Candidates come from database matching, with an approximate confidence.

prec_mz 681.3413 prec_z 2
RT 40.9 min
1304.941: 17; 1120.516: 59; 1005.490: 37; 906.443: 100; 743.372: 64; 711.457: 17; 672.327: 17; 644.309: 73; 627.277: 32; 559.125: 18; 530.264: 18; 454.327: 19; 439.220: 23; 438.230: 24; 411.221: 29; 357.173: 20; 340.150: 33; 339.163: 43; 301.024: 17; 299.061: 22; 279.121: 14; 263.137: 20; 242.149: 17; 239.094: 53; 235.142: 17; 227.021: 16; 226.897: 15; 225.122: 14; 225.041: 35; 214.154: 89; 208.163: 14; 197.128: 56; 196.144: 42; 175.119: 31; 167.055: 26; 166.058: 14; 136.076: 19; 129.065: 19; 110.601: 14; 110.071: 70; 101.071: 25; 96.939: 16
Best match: QIDVYVNGPGSGR (firm, 99%)
Chemical formula: C58H92N18O20; Calculated mass: 1360.6735 Da; Mass error: -4.0 ppm; Share of listed intensity explained: 52%; Source protein: Small ribosomal subunit protein uS11 (rpsK, A0A0K2G9W5); Protein's organism: Nitrospira moscoviensis; Observed mass: 1360.668 Da; Order taken from the database: Q1-I2, G8-G12
Annotation: 175.119 y1 | 530.264 y6 | 644.309 y7 | 743.372 y8 | 906.443 y9 | 242.149 b2 | 357.173 b3 | 627.277 y7-NH3 | 225.122 b2-NH3 | 339.163 b3-H2O | 340.150 b3-NH3 | 438.230 b4-H2O | 439.220 b4-NH3 | 101.071 a1 | 214.154 a2 | 672.327 precursor-H2O^2 | 235.142 int VY-CO | 263.137 int VY | 136.076 Imm-Y

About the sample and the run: Sampled organism(s): Nitrospira moscoviensis. The sample: run type: fraction series; strain: M-1; genome: NZ_CP011801.1; material: cells; medium: NOB mineral salts medium with nitrite; setting: membrane bioreactor, steady state; extract: soluble protein fraction, high pH reversed-phase fractionated; fraction: high pH fraction 8. Cleavage enzyme: trypsin. What were the spectra measured on? Q Exactive.